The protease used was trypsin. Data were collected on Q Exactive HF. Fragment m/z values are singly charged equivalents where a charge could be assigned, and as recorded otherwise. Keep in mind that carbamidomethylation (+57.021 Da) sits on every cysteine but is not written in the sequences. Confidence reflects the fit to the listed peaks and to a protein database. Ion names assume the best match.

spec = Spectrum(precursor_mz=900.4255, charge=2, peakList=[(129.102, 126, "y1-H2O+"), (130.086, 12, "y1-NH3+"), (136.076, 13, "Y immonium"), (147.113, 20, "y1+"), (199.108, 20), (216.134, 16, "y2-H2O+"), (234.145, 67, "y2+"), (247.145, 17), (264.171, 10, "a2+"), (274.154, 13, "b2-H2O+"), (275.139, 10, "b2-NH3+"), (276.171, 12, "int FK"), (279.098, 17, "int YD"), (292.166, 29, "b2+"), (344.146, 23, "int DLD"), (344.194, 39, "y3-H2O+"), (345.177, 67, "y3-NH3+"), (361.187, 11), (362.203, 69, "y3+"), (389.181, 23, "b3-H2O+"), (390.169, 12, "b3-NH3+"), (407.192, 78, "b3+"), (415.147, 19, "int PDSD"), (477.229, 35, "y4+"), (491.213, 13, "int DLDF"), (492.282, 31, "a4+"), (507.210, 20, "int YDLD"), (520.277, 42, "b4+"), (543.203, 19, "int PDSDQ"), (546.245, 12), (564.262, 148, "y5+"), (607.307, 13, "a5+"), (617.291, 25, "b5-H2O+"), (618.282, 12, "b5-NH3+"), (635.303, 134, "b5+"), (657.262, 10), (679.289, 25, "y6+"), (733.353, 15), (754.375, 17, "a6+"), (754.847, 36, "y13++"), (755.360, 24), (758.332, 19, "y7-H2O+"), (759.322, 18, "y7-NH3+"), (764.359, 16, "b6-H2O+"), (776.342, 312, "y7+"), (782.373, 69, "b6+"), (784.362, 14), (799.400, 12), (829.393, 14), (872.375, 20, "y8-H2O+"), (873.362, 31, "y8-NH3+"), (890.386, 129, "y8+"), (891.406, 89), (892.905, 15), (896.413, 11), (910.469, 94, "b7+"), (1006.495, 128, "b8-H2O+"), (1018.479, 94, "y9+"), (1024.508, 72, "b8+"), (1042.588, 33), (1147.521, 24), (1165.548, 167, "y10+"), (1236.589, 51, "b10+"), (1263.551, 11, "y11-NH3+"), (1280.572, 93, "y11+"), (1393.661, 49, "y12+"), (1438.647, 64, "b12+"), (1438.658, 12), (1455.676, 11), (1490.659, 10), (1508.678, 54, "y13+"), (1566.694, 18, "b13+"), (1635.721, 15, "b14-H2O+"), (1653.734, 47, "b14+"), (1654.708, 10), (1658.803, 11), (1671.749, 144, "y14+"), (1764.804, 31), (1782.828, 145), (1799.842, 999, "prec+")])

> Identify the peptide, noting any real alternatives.
1. KYDLDFKNPDSDQSK [99%]